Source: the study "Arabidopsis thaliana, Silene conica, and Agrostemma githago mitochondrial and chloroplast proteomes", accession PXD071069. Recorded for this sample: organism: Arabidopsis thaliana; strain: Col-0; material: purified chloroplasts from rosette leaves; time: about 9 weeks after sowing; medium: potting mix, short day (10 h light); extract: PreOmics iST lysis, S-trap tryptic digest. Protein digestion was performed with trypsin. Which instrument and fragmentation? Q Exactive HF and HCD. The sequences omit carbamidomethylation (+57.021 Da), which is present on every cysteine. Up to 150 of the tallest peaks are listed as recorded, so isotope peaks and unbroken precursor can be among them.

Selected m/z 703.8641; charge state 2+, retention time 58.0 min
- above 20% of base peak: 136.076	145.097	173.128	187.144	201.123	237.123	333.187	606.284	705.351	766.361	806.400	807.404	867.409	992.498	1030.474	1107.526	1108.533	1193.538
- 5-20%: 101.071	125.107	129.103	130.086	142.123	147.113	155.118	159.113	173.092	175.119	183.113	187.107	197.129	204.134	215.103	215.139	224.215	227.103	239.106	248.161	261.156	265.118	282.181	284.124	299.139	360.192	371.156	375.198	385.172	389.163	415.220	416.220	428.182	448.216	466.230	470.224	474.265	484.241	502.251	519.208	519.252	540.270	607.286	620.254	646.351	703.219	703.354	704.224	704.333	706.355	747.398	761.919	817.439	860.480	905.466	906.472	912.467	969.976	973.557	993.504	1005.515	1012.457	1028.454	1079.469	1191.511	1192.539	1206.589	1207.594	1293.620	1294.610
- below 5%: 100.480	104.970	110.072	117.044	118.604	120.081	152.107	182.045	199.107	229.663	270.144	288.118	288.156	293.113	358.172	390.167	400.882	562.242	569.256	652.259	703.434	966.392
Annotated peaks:
ion	m/z
y1 +R	175.119
y3 +GT	333.187
y4 +D	448.216
y5 +A	519.252
y6 +S	606.284
y8 +TV	806.400
y9 +V	905.466
y10 +S	992.498
y11 +D	1107.526
y12 +V	1206.589
y13 +S	1293.620
b2 +LS	201.123
b4 +VD	415.220
b5 +S	502.251
b2-H2O	183.113
b3-H2O	282.181
b5-H2O	484.241
a2	173.128
int. SVT-H2O	270.144
int. SVT	288.156
int. SVDS	389.163
y6 isotope	607.286
y8 isotope	807.404
y9 isotope	906.472
y10 isotope	993.504
y11 isotope	1108.533
y12 isotope	1207.594
Candidates, best first: {"LSVDSVTVSADGTR": "90%"}
Modified residues: none
Calculated mass: 1405.7049 Da
Mass error: +6.2 ppm
Cleavages seen: 11 of 13
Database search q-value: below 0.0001
Observed mass: 1405.714 Da